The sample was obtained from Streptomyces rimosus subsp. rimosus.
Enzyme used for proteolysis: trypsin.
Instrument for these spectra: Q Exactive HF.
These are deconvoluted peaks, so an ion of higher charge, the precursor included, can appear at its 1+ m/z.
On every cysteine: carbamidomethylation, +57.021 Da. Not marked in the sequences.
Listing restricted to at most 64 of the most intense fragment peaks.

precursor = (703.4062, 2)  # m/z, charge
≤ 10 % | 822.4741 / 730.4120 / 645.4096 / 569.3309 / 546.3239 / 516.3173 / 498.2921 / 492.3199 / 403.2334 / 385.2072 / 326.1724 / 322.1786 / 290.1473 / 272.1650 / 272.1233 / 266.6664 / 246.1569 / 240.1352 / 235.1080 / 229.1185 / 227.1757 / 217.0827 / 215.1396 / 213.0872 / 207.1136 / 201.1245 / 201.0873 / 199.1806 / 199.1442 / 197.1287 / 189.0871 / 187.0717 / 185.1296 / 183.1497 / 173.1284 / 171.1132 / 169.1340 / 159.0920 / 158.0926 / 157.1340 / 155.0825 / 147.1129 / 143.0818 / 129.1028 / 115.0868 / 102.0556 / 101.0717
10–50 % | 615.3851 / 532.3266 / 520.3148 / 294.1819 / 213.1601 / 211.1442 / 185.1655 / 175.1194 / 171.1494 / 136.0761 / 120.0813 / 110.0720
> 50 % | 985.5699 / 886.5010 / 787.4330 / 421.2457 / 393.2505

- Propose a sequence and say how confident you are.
  [Gln->pyro-Glu]-QPLVVVGDVLLDR, very strong

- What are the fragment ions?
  {"immonium Q": 101.0717, "y1-NH3": 158.0926, "int. VV-CO": 171.1494, "y1": 175.1194, "int. PL-CO": 183.1497, "int. LV-CO": 185.1655, "int. VV": 199.1442, "int. LL-CO": 199.1806, "int. LD-CO": 201.1245, "int. PL": 211.1442, "int. LV": 213.1601, "int. LL": 227.1757, "int. LD": 229.1185, "int. VGD": 272.1233, "y2": 290.1473, "a3": 294.1819, "b3": 322.1786, "int. GDVL": 385.2072, "a4": 393.2505, "y3": 403.2334, "b4": 421.2457, "a5": 492.3199, "y4": 516.3173, "b5": 520.3148, "y5": 615.3851, "y6": 730.4120, "y7": 787.4330, "y8": 886.5010, "y9": 985.5699}

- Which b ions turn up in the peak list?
  b3, b4 and b5.

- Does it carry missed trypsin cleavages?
  Count: 0.

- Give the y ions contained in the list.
  y1, y2, y3, y4, y5, y6, y7, y8 and y9.